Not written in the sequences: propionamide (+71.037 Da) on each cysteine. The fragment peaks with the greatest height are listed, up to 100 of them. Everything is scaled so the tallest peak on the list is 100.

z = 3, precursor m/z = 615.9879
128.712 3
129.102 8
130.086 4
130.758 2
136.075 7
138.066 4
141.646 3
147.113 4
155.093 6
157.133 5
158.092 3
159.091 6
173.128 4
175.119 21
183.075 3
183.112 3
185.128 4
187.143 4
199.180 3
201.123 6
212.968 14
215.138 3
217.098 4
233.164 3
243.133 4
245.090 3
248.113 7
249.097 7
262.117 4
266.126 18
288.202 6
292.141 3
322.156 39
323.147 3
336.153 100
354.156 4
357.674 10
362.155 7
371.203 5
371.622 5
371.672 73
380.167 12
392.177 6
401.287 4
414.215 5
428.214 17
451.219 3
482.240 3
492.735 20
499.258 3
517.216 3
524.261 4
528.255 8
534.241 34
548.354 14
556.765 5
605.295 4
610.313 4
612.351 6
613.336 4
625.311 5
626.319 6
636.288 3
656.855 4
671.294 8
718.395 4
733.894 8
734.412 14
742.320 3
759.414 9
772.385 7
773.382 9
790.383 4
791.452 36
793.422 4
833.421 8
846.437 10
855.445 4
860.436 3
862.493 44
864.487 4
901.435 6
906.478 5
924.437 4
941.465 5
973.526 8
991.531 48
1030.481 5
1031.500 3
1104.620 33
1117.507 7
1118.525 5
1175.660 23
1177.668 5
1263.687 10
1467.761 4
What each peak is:
m/z 175.119: y1
m/z 288.202: y2
m/z 401.287: y3
m/z 548.354: y4
m/z 791.452: y6
m/z 862.493: y7
m/z 991.531: y8
m/z 1104.620: y9
m/z 1175.660: y10
m/z 656.855: y11²⁺
m/z 733.894: y13²⁺
m/z 266.126: b2
m/z 380.167: b3
m/z 534.241: b5
m/z 671.294: b6
m/z 336.153: b6²⁺
m/z 371.672: b7²⁺
m/z 428.214: b8²⁺
m/z 492.735: b9²⁺
m/z 528.255: b10²⁺
m/z 556.765: b11²⁺
m/z 158.092: y1-NH3
m/z 973.526: y8-H2O
m/z 846.437: y15-NH3²⁺
m/z 248.113: b2-H2O
m/z 249.097: b2-NH3
m/z 362.155: b3-H2O
m/z 517.216: b5-NH3
m/z 610.313: parent-NH3³⁺
m/z 157.133: internal-AL-CO
m/z 185.128: internal-AL
m/z 215.138: internal-LE-CO
m/z 243.133: internal-LE
m/z 292.141: internal-PGH
m/z 159.091: imm W
Top candidate: HQNPGHALEAGWFLLR, probability 99%
Modified residues: none
Elemental formula: C85H124N26O21
Precursor mass error: -0.8 ppm
Bonds covered: 13 of 15
Protein's organism: Bos taurus
Order not fixed by the main ion series: H1-Q2, P4-G5

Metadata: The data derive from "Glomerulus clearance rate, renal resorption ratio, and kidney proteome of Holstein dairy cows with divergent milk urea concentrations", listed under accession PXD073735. Taxonomy: Bos taurus. Recorded for this sample: strain: German Holstein; material: kidney cortex and medulla; medium: total mixed ration, 15% crude protein. enzyme=trypsin. Data were collected on Q Exactive HF.